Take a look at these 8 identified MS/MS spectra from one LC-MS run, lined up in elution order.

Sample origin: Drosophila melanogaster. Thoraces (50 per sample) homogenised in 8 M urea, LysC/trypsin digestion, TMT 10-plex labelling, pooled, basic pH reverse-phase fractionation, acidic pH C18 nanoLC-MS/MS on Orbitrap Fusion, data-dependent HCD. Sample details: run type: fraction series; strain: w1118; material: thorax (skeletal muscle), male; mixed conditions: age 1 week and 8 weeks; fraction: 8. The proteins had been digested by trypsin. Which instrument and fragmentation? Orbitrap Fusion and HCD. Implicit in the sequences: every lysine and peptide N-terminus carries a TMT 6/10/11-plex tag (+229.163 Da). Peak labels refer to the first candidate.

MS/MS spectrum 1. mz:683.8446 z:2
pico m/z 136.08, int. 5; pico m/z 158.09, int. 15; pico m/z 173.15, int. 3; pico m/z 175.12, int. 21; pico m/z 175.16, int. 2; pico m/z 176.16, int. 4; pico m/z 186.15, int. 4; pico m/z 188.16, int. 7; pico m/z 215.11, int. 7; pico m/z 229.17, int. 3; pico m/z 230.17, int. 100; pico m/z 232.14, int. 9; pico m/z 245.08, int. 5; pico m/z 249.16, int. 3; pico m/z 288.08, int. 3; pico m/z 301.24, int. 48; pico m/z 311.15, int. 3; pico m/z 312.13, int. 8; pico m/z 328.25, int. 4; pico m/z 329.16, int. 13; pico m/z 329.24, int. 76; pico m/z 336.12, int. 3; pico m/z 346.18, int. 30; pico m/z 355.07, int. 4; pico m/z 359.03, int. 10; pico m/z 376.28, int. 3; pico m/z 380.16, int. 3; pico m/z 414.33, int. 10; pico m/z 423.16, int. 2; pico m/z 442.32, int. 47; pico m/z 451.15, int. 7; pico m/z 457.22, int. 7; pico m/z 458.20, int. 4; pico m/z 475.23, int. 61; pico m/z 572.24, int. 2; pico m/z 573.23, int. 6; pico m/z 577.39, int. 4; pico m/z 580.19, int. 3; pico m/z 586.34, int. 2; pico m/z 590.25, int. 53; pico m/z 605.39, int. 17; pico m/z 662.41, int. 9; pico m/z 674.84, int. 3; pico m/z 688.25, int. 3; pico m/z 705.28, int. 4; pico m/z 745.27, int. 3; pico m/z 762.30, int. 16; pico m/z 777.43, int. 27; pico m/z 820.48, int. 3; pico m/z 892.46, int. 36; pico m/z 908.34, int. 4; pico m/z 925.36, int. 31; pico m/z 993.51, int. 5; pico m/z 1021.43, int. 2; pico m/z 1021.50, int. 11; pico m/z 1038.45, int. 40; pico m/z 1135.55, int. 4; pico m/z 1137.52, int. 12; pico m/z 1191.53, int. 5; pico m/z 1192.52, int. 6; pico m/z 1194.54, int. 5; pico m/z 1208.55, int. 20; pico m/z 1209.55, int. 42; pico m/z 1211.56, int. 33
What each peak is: 175.12 is y1, 232.14 is y2, 346.18 is y3, 475.23 is y4, 590.25 is y5, 705.28 is y6, 762.30 is y7, 925.36 is y8, 1038.45 is y9, 329.24 is b1, 442.32 is b2, 605.39 is b3, 662.41 is b4, 777.43 is b5, 892.46 is b6, 1021.50 is b7, 1135.55 is b8, 158.09 is y1-17, 215.11 is y2-17, 329.16 is y3-17, 457.22 is y4-18, 458.20 is y4-17, 572.24 is y5-18, 573.23 is y5-17, 688.25 is y6-17, 745.27 is y7-17, 908.34 is y8-17, 1021.43 is y9-17, 301.24 is a1, 414.33 is a2, 577.39 is a3, 993.51 is a7, 674.84 is precursor-18^2, 245.08 is int DE, 288.08 is int GDD, 336.12 is int YGD, 451.15 is int YGDD, 136.08 is Imm-Y, 230.17 is cleaved tag
Best match: VIYGDDENGR
Est. probability: 99%
Elemental formula: C55[13C]4H92N15[15N]O21; Backbone bonds with an ion: 9 of 9; Observed mass: 1365.675 Da; Stretches of unproven order: none

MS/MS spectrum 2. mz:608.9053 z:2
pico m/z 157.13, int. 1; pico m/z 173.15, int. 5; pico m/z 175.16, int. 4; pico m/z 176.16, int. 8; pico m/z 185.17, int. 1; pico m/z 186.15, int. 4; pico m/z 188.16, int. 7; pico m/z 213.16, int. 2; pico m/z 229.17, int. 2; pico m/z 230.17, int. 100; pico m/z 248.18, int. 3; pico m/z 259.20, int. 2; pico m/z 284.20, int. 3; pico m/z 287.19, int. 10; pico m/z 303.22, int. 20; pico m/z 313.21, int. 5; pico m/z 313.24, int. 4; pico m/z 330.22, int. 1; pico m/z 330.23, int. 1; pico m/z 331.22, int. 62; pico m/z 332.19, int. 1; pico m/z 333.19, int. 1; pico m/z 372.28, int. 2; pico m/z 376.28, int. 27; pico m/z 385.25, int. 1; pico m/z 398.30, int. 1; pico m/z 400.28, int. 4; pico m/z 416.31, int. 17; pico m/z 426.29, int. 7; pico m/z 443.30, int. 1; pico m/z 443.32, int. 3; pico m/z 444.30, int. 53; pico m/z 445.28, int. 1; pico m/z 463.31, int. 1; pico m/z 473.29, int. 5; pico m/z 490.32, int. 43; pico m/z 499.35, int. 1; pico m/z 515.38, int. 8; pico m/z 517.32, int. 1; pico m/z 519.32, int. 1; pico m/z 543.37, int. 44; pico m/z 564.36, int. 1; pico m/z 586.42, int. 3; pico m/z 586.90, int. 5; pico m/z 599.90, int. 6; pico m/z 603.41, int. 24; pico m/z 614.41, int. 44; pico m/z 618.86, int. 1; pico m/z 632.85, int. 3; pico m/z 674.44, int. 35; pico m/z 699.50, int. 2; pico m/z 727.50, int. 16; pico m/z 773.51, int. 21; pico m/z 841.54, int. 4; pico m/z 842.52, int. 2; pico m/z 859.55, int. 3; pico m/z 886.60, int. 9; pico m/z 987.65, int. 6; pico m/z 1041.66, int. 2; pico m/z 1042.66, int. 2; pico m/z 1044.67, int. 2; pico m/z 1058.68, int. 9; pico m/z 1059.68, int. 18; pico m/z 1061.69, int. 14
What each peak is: 376.28 is y1, 490.32 is y2, 603.41 is y3, 674.44 is y4, 773.51 is y5, 886.60 is y6, 331.22 is b1, 444.30 is b2, 543.37 is b3, 614.41 is b4, 727.50 is b5, 841.54 is b6, 473.29 is y2-17, 426.29 is b2-18, 303.22 is a1, 416.31 is a2, 515.38 is a3, 586.42 is a4, 699.50 is a5, 599.90 is precursor-18^2, 185.17 is int IV-28, 213.16 is int IV, 284.20 is int IVA, 230.17 is cleaved tag
Best match: TIVAINK
Est. probability: 99%
Elemental formula: C50[13C]8H103N11[15N]2O14; Backbone bonds with an ion: 6 of 6; Observed mass: 1215.796 Da; Stretches of unproven order: none

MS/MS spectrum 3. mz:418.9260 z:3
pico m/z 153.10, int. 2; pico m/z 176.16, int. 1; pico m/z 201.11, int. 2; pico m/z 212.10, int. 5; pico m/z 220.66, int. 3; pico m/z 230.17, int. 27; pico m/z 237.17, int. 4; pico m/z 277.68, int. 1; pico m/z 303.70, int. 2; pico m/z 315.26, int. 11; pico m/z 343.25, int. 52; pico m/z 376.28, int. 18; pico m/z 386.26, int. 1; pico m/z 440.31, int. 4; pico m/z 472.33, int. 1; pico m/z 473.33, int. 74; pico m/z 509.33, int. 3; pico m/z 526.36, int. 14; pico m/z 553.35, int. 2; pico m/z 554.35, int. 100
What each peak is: 376.28 is y1, 473.33 is y2, 237.17 is y2^2, 343.25 is b1, 440.31 is b2, 554.35 is b3, 315.26 is a1, 526.36 is a3, 212.10 is int PN, 230.17 is cleaved tag
Best match: IPNPMPK
Est. probability: 99%
Elemental formula: C52[13C]8H101N11[15N]2O13S; Backbone bonds with an ion: 5 of 6; Observed mass: 1253.756 Da; Stretches of unproven order: P4-M5

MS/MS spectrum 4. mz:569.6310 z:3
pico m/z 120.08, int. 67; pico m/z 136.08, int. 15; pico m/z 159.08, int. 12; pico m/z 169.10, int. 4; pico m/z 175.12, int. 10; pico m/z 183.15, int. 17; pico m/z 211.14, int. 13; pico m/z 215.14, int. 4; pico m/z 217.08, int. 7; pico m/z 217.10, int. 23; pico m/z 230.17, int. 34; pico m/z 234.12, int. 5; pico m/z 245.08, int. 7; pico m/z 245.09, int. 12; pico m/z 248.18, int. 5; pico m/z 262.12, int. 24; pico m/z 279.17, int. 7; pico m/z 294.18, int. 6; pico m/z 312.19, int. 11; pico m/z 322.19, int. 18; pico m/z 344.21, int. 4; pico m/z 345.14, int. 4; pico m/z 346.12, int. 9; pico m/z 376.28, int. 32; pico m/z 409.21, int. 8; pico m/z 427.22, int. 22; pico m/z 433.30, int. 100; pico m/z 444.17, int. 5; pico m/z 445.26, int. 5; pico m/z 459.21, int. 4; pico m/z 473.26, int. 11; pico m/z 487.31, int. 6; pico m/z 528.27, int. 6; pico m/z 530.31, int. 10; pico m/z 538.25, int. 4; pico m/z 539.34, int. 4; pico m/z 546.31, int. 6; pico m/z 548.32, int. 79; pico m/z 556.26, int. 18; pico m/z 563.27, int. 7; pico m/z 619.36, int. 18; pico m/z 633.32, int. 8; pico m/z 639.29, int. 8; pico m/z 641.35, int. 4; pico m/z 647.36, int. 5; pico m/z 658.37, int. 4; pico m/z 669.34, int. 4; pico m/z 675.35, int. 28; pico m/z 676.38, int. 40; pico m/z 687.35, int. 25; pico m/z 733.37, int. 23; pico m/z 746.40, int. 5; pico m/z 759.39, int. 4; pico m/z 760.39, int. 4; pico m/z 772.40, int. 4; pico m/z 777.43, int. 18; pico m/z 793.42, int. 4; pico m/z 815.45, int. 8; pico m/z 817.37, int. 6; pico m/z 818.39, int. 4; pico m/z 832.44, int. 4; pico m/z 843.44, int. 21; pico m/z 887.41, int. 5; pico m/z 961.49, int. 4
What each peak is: 175.12 is y1, 633.32 is y5, 746.40 is y6, 487.31 is b3, 733.37 is b5, 832.44 is b6, 961.49 is b7, 230.17 is cleaved tag
Best match: VASMDVELTVEER
Est. probability: 90%
Elemental formula: C69[13C]4H124N17[15N]O26S; Backbone bonds with an ion: 6 of 12; Observed mass: 1705.871 Da; Stretches of unproven order: V1-S3, M4-D5, T9-E12

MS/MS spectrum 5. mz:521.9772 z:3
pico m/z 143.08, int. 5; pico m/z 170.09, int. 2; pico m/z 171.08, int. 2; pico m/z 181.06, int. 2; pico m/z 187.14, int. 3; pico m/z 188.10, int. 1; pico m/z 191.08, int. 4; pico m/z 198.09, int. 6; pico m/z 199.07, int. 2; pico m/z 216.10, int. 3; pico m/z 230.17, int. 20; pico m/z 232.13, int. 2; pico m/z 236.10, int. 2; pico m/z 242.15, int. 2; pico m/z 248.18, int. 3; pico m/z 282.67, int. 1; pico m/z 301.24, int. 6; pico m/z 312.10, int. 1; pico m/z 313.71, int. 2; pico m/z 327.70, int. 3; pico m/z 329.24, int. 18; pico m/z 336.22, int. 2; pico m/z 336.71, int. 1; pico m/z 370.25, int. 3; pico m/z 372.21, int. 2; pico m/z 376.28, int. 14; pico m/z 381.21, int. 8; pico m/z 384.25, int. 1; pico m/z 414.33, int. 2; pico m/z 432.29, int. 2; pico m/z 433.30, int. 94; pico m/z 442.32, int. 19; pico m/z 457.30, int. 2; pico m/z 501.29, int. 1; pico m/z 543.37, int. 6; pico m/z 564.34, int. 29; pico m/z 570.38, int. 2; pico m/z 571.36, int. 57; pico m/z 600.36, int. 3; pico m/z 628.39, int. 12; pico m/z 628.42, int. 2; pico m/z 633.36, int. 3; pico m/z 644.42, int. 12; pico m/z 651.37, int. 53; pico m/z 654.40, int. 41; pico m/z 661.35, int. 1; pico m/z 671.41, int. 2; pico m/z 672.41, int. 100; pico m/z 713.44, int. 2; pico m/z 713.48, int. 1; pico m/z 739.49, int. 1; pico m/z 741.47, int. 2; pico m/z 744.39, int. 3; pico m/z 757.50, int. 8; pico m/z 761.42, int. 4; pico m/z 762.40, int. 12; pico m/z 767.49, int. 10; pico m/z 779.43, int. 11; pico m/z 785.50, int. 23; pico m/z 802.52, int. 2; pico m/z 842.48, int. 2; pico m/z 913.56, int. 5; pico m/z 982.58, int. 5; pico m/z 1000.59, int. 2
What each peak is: 376.28 is y1, 433.30 is y2, 564.34 is y3, 282.67 is y3^2, 651.37 is y4, 779.43 is y5, 329.24 is b1, 442.32 is b2, 571.36 is b3, 672.41 is b4, 785.50 is b5, 913.56 is b6, 1000.59 is b7, 633.36 is y4-18, 761.42 is y5-18, 762.40 is y5-17, 381.21 is y5-18^2, 654.40 is b4-18, 767.49 is b5-18, 982.58 is b7-18, 301.24 is a1, 414.33 is a2, 543.37 is a3, 644.42 is a4, 757.50 is a5, 188.10 is int QS-28, 198.09 is int QS-18, 216.10 is int QS, 242.15 is int IQ, 230.17 is cleaved tag
Best match: VLETIQSMGK
Est. probability: 99%
Elemental formula: C63[13C]8H124N14[15N]2O20S; Backbone bonds with an ion: 9 of 9; Observed mass: 1562.910 Da; Stretches of unproven order: none

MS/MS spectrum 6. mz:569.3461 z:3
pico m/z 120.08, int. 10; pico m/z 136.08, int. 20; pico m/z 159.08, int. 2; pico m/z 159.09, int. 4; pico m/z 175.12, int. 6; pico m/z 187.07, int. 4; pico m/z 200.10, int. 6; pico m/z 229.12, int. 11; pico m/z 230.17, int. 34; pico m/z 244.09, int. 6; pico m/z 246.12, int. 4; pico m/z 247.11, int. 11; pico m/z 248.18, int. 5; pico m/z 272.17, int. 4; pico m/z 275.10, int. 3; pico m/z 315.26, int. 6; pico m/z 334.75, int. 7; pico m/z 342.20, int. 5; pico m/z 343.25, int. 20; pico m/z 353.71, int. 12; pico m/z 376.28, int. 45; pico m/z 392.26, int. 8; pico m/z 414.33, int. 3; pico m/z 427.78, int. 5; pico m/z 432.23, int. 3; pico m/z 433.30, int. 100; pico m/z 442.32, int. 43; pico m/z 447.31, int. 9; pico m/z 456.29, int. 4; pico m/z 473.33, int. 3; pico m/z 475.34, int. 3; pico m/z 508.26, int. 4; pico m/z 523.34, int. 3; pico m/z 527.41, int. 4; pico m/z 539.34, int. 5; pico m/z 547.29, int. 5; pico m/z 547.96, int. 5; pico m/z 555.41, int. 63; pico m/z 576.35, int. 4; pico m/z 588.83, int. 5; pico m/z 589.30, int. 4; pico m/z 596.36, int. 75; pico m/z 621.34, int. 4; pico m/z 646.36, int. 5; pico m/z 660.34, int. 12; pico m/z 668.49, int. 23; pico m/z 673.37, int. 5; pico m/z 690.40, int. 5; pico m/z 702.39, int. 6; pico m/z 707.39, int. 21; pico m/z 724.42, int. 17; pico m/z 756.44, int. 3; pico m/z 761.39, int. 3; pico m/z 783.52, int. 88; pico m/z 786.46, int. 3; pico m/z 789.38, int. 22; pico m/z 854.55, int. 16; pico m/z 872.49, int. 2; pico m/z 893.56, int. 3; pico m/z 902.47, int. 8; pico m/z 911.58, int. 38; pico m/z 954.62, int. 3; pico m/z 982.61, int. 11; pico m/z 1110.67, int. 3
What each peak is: 376.28 is y1, 433.30 is y2, 596.36 is y3, 724.42 is y4, 343.25 is b1, 442.32 is b2, 555.41 is b3, 668.49 is b4, 783.52 is b5, 854.55 is b6, 911.58 is b7, 982.61 is b8, 1110.67 is b9, 707.39 is y4-17, 893.56 is b7-18, 315.26 is a1, 414.33 is a2, 527.41 is a3, 954.62 is a8, 159.08 is int DA-28, 187.07 is int DA, 200.10 is int AQ, 229.12 is int LD, 244.09 is int DAG, 342.20 is int ILD, 136.08 is Imm-Y, 230.17 is cleaved tag
Best match: IVILDAGAQYGK
Est. probability: 99%
Elemental formula: C73[13C]8H134N16[15N]2O21; Backbone bonds with an ion: 11 of 11; Observed mass: 1705.016 Da; Stretches of unproven order: none

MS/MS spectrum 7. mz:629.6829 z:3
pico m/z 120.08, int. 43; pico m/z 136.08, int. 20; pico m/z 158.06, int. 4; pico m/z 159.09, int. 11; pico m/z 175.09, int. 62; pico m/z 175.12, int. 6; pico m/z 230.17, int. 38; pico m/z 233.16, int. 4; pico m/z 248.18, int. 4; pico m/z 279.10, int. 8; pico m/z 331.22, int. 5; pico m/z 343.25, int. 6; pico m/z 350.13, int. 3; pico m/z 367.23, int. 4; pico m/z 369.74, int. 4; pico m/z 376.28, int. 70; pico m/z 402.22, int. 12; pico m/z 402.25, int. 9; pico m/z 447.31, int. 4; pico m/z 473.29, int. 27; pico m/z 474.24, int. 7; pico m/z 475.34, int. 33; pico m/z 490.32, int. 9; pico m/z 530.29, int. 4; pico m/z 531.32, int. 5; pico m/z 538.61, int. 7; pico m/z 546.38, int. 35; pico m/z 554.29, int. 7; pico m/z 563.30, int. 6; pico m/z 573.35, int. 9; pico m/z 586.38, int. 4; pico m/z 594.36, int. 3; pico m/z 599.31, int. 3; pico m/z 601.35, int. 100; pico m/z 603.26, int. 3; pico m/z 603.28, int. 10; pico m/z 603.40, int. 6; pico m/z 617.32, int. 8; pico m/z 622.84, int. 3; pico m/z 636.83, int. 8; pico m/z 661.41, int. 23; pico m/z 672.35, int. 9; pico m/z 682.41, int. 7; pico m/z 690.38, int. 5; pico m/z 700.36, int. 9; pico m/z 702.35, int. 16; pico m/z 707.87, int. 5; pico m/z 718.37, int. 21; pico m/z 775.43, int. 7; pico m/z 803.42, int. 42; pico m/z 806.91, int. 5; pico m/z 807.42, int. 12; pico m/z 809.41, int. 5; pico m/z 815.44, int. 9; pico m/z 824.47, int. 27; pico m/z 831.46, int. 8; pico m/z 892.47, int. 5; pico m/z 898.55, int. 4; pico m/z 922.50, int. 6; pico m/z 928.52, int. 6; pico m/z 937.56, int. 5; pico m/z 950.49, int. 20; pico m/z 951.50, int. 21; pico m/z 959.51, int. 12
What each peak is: 175.12 is y1, 474.24 is y4, 603.28 is y5, 702.35 is y6, 815.44 is y7, 928.52 is y8, 530.29 is b3, 617.32 is b4, 718.37 is b5, 831.46 is b6, 959.51 is b7, 599.31 is b4-18, 700.36 is b5-18, 690.38 is a5, 159.09 is Imm-W, 230.17 is cleaved tag
Best match: GWGSTLQLLVENQGR
Est. probability: 90%
Elemental formula: C80[13C]4H136N23[15N]O25; Backbone bonds with an ion: 10 of 14; Observed mass: 1886.027 Da; Stretches of unproven order: G1-G3, N12-G14

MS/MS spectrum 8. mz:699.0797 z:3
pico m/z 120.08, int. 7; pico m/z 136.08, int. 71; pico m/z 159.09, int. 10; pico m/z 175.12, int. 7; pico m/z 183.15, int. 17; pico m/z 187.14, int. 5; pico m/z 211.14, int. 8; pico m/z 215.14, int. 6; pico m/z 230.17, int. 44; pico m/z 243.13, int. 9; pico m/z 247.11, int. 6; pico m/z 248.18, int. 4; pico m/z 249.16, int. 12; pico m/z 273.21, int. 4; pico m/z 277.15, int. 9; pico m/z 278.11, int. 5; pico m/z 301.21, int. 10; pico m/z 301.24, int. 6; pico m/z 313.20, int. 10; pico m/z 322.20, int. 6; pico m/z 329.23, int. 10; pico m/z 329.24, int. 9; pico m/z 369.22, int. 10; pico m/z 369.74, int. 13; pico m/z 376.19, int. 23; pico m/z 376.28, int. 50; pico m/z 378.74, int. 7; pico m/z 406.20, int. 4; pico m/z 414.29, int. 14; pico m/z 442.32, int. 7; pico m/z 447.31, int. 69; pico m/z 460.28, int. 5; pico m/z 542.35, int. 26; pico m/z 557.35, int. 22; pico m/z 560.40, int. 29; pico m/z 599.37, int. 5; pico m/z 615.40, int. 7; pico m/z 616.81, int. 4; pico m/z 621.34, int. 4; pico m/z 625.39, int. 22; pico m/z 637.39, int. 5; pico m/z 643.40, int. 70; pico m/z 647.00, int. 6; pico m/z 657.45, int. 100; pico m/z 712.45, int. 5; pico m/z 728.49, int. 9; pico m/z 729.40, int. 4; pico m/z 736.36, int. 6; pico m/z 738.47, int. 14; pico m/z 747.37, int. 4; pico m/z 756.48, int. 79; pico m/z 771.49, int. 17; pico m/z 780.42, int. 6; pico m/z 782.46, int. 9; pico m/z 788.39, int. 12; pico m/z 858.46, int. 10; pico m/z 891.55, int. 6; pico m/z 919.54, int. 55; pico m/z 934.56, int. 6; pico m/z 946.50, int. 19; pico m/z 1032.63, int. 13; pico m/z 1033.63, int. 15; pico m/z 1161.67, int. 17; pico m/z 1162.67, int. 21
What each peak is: 376.28 is y1, 447.31 is y2, 560.40 is y3, 657.45 is y4, 329.23 is y4^2, 771.49 is y5, 934.56 is y6, 301.21 is b1, 414.29 is b2, 542.35 is b3, 643.40 is b4, 756.48 is b5, 919.54 is b6, 1032.63 is b7, 1161.67 is b8, 625.39 is b4-18, 738.47 is b5-18, 273.21 is a1, 615.40 is a4, 728.49 is a5, 891.55 is a6, 183.15 is int PL-28, 187.14 is int TI-28, 211.14 is int PL, 215.14 is int TI, 243.13 is int LE, 249.16 is int IY-28, 277.15 is int IY, 278.11 is int YN, 406.20 is int YLE, 136.08 is Imm-Y, 230.17 is cleaved tag, 1033.63 is b7 M+1, 1162.67 is b8 M+1
Best match: ALQTIYLEYNPLAK
Est. probability: 99%
Elemental formula: C93[13C]8H161N19[15N]2O26; Backbone bonds with an ion: 13 of 13; Observed mass: 2094.217 Da; Stretches of unproven order: none